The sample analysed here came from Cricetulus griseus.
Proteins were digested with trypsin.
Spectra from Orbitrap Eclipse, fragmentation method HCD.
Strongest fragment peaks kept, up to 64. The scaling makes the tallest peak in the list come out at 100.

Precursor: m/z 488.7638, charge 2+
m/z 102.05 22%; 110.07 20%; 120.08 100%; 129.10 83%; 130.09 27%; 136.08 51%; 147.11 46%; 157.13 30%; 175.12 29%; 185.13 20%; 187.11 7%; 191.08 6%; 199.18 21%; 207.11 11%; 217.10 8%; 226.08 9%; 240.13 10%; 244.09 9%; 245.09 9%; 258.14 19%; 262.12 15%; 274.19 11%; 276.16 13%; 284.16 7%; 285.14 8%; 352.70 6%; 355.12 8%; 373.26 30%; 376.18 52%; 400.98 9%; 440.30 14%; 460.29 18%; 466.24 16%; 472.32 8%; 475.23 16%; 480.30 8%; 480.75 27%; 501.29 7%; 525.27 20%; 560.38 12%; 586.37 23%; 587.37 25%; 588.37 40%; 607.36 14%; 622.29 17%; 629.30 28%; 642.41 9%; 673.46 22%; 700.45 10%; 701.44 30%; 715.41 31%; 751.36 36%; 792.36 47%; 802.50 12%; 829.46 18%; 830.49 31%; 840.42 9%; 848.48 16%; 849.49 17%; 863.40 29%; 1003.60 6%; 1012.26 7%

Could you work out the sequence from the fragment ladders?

Taking the precursor at m/z 488.7638 with its charge of 2+, we get a neutral mass of 975.513 Da.

y-ion series, C-terminus onward, starting at 19.018 (water plus a proton):
y1 175.12: +156.10 = R
y2 274.19: +99.07 = V
y3 373.26: +99.07 = V
y4 472.32: +99.06 = V
y5 586.37: +114.05 = N
y6 715.41: +129.04 = E
y7 829.46: +114.05 = N
Spacing between the final y ion and MH+: 147.06 = F

Result: FNENVVVR, 975.514 Da (calculated).

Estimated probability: 99%
Assignments: 175.12 is y1, 274.19 is y2, 373.26 is y3, 472.32 is y4, 586.37 is y5, 715.41 is y6, 829.46 is y7, 262.12 is b2, 245.09 is b2-NH3, 102.05 is imm E, 120.08 is imm F